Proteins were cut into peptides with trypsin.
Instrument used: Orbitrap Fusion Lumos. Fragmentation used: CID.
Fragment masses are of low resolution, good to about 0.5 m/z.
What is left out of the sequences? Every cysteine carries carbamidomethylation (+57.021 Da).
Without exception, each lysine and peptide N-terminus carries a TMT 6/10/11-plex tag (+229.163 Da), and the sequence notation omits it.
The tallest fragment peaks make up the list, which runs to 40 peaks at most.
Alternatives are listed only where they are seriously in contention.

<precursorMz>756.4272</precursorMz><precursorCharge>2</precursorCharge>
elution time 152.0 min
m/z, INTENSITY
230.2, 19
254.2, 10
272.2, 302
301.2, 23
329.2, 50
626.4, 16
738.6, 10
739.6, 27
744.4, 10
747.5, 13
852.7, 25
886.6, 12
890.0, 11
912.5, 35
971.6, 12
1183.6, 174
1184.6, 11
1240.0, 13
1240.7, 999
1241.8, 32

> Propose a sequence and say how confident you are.
* VPAELICLDPR, 0.99

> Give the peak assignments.
1240.7: b9, 272.2: y2, 1183.6: y10, 329.2: b1, 1241.8: b9 isotope, 739.6: b5, 852.7: b6, 301.2: a1, 626.4: b4, 1184.6: y10 isotope, 254.2: y2-H2O

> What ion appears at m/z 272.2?
m/z 272.2 represents y2, namely the last 2 residues (PR), charge 1+.